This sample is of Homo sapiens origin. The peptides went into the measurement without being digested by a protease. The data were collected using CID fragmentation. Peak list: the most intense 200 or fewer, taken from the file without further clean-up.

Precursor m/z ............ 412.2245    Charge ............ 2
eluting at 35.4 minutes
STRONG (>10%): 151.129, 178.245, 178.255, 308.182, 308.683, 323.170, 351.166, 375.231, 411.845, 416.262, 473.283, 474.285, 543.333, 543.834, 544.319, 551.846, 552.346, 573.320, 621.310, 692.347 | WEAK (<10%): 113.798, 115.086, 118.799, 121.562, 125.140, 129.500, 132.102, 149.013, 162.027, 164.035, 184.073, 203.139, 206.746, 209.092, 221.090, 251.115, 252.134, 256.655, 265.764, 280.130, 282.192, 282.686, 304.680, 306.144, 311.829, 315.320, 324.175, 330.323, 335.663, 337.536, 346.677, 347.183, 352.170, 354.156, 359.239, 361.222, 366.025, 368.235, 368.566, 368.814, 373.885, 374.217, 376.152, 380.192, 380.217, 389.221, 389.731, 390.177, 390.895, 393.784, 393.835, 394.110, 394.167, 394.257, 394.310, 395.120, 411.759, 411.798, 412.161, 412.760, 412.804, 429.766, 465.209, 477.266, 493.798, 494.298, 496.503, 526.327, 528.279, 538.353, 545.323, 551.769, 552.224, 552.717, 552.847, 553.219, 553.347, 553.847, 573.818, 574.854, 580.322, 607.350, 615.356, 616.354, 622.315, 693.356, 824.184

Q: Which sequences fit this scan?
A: {"[Gln->pyro-Glu]-QPAAGGRAL": "high, 99%"}

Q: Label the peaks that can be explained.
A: 132.102 is y1, 203.139 is y2, 359.239 is y3, 416.262 is y4, 473.283 is y5, 544.319 is y6, 615.356 is y7, 308.182 is y7^2, 209.092 is b2, 280.130 is b3, 351.166 is b4, 465.209 is b6, 621.310 is b7, 692.347 is b8, 346.677 is b8^2, 390.177 is b5-18, 252.134 is a3, 323.170 is a4, 308.683 is y7^2 M+1, 324.175 is a4 M+1, 352.170 is b4 M+1, 474.285 is y5 M+1, 545.323 is y6 M+1, 616.354 is y7 M+1, 622.315 is b7 M+1, 693.356 is b8 M+1

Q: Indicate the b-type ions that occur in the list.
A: b2, b3, b4, b6, b7 and b8.

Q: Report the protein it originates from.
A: POLG alternative reading frame (POLGARF, A0A3B3IS91), residues 243 to 251.